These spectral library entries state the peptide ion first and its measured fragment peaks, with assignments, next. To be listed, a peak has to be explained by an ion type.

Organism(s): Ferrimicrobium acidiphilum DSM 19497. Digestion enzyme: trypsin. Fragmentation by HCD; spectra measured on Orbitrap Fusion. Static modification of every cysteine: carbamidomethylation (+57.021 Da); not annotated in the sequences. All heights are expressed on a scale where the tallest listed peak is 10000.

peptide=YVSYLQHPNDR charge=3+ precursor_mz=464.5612
136.075 : 10000 = Y immonium, 175.119 : 952 = y1+, 223.108 : 1786 = int. SY-CO, 235.144 : 8354 = a2+, 251.104 : 1895 = int. SY, 263.138 : 1431 = b2+, 374.674 : 801 = y6-H2O++, 375.172 : 1159 = y6-NH3++, 440.226 : 1139 = y7++, 501.243 : 9189 = y4+
521.760 : 1174 = y8++, 565.274 : 6968 = y9++, 614.812 : 900 = y10++, 615.310 : 1079 = y10++ M+1, 638.303 : 6396 = y5+, 766.361 : 3013 = y6+, 879.449 : 2106 = y7+
Confidence in the match: secure